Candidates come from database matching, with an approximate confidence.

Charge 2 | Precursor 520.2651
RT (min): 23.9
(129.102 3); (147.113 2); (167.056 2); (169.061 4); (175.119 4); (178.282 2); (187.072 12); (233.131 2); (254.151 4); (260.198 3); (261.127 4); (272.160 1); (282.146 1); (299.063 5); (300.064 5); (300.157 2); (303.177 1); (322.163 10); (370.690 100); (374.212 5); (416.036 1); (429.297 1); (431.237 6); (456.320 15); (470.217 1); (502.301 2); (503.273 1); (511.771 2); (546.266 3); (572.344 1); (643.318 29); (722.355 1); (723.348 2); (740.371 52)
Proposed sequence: EGIPPDQQR
Assignment confidence: high, 98%
Other contenders: -
Modified residues: none
Precursor error: +6.0 ppm
Explained intensity: 79%
Backbone bonds with an ion: 7 of 8
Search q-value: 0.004
Precursor neutral mass: 1038.516 Da
Ions assigned:
(129.102 3) [n/a]; (147.113 2) [n/a]; (167.056 2) [n/a]; (169.061 4) [b2-H2O]; (175.119 4) [y1]; (178.282 2) [n/a]; (187.072 12) [b2]; (233.131 2) [n/a]; (254.151 4) [n/a]; (260.198 3) [n/a]; (261.127 4) [n/a]; (272.160 1) [a3]; (282.146 1) [b3-H2O]; (299.063 5) [n/a]; (300.064 5) [n/a]; (300.157 2) [b3]; (303.177 1) [y2]; (322.163 10) [y5++]; (370.690 100) [y6++]; (374.212 5) [n/a]; (416.036 1) [n/a]; (429.297 1) [n/a]; (431.237 6) [y3]; (456.320 15) [n/a]; (470.217 1) [n/a]; (502.301 2) [n/a]; (503.273 1) [n/a]; (511.771 2) [n/a]; (546.266 3) [y4]; (572.344 1) [n/a]; (643.318 29) [y5]; (722.355 1) [y6-H2O]; (723.348 2) [y6-NH3]; (740.371 52) [y6]

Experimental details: The peptides result from digestion with trypsin. Tandem mass spectra were obtained on Orbitrap Fusion Lumos.